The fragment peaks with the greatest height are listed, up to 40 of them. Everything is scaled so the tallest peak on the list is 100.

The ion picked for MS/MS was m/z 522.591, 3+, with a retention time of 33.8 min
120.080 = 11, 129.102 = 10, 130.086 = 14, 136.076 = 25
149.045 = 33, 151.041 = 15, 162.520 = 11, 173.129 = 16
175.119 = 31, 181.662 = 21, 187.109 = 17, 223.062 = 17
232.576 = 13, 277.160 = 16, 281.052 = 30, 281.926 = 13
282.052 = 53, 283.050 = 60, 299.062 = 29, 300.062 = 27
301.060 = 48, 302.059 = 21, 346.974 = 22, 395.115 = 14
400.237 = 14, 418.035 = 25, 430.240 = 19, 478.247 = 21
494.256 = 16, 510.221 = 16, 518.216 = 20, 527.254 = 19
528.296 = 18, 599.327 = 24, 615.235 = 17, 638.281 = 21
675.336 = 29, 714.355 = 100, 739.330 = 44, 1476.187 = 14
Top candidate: SRVQGADLTQM[+15.9949]TDK [highly likely, 90%]
Modifications: oxidation on M11
Chemical formula: C62H108N20O25S
Monoisotopic mass: 1564.7515 Da
From protein: Broad-specificity linear acyl-CoA dehydrogenase FadE5 (fadE5, O53666)
Position in protein: 325-338
Taxon: Mycobacterium tuberculosis
Explained peaks: b7 714.355, y6 739.330, y6-CH4SO 675.336, b6 599.327, y5 638.281, b5 528.296, y4 510.221, y1-NH3 130.086, y1-H2O 129.102

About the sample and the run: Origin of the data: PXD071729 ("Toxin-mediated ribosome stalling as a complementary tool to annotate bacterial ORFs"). The sample was obtained from Mycobacterium tuberculosis H37Rv. The enzyme used for digestion was trypsin. Tandem mass spectra were obtained on Orbitrap Eclipse.